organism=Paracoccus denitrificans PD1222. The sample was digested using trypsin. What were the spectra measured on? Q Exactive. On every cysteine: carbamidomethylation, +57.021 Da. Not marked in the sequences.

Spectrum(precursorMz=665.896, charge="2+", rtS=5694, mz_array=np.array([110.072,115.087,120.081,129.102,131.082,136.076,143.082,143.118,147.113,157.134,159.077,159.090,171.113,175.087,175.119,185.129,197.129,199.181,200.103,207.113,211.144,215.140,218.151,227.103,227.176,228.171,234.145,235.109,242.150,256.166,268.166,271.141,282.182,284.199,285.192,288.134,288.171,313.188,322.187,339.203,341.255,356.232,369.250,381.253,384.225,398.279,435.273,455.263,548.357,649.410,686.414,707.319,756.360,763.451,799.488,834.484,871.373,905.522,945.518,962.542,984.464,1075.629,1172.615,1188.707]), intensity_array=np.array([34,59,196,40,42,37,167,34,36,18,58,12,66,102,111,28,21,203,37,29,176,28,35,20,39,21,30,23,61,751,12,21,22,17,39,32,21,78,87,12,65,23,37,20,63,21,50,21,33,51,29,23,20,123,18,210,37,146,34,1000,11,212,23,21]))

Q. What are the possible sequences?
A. AALIGAANTLIFR
Match confidence: confident

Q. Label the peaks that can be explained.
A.
y1 175.12
y2 322.19
y3 435.27
y4 548.36
y5 649.41
y6 763.45
y7 834.48
y8 905.52
y9 962.54
y10 1075.63
y11 1188.71
b2 143.08
b3 256.17
b4 369.25
y9-NH3 945.52
a2 115.09
a3 228.17
a4 341.26
internal IG-CO 143.12
internal AL-CO 157.13
internal IG 171.11
internal AL 185.13
internal TL-H2O 197.13
internal LI-CO 199.18
internal GAA 200.10
internal TL 215.14
internal LI 227.18
internal IGA 242.15
internal LIG 284.20
internal IGAA 313.19
imm F 120.08